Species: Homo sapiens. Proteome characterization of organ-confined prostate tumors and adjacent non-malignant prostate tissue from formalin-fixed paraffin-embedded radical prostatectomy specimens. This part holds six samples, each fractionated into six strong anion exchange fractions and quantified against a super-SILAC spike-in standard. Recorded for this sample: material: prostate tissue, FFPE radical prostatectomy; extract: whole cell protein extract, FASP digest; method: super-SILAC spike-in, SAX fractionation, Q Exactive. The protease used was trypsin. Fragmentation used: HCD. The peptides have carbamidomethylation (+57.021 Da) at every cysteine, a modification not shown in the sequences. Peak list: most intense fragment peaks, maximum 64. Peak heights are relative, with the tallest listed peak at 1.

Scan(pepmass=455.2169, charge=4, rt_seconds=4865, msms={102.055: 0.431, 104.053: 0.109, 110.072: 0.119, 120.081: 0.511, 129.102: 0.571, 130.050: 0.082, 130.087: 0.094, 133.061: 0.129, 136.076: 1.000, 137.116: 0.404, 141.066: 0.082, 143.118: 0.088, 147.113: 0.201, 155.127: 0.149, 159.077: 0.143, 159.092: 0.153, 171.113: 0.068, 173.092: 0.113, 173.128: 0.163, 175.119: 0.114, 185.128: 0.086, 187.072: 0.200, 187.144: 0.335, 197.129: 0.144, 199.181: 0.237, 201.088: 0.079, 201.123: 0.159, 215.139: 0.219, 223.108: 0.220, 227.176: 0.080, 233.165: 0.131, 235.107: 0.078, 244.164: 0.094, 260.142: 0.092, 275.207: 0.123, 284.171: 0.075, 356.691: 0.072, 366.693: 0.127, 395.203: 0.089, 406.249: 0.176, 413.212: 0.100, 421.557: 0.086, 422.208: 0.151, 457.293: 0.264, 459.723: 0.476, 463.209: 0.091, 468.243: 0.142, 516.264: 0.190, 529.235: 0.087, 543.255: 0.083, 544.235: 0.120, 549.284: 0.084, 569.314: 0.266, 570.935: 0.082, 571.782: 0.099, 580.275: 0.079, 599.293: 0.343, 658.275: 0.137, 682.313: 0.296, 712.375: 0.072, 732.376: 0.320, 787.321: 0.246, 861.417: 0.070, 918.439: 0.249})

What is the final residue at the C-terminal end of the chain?
Lysine, K.

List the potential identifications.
{"DQREEELGEYYMKK": 0.99}

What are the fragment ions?
* 136.076 = Y immonium
* 129.102 = y1-H2O
* 459.723 = y7^2+
* 102.055 = E immonium
* 732.376 = y5
* 569.314 = y4
* 918.439 = y7
* 787.321 = b6
* 147.113 = y1
* 516.264 = y8^2+
* 406.249 = y3
* 422.208 = y6-H2O^2+
* 658.275 = b5
* 366.693 = y5^2+
* 275.207 = y2
* 544.235 = int(REEE)
* 104.053 = M immonium
* 571.782 = y9-H2O^2+
* 130.087 = y1-NH3
* 529.235 = b4
* 543.255 = int(QREE)
* 861.417 = y6

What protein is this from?
Transcription elongation factor SPT5 (SUPT5H, O00267), residues 131 to 144.

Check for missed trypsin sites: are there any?
Missed sites: 2, after R3 and K13.